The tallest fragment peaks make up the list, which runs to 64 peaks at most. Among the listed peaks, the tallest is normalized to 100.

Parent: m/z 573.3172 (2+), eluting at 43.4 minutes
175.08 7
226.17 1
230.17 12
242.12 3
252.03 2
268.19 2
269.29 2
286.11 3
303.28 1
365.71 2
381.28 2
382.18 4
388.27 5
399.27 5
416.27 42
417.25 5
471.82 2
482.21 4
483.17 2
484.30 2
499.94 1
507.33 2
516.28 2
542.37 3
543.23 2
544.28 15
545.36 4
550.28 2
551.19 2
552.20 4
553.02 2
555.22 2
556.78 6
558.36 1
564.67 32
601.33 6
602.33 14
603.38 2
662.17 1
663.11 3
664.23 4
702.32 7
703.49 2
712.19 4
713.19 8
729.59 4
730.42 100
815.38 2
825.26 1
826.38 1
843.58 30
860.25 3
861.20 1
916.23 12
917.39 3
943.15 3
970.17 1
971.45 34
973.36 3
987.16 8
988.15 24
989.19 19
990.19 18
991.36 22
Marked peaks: 175.08 -> y1 | 602.33 -> y5 | 730.42 -> y6 | 365.71 -> y6^2 | 544.28 -> b2 | 601.33 -> b3 | 843.58 -> b5 | 971.45 -> b6 | 286.11 -> y2-17 | 399.27 -> y3-17 | 388.27 -> a1 | 516.28 -> a2 | 416.27 -> y3 or b1 | 564.67 -> prec-18^2 | 603.38 -> y5 iso1
Likeliest peptide: (tmt)-WQGELQR [99%]
PTMs: a TMT 6/10/11-plex tag on the N-terminus
Monoisotopic mass: 1144.6192 Da
Precursor mass error: +0.6 ppm
Matched intensity: 56%
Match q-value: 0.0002
Source protein: General transcription factor 3C polypeptide 1 (GTF3C1, Q12789)
Location: 189-195
Organism: Homo sapiens
Observed mass: 1144.620 Da

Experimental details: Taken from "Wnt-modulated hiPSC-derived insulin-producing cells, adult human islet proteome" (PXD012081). Taxonomy: Homo sapiens. Digestion: trypsin. Note that the data were acquired on Orbitrap Fusion with CID fragmentation. The fragment scans are low resolution (about ±0.5 m/z).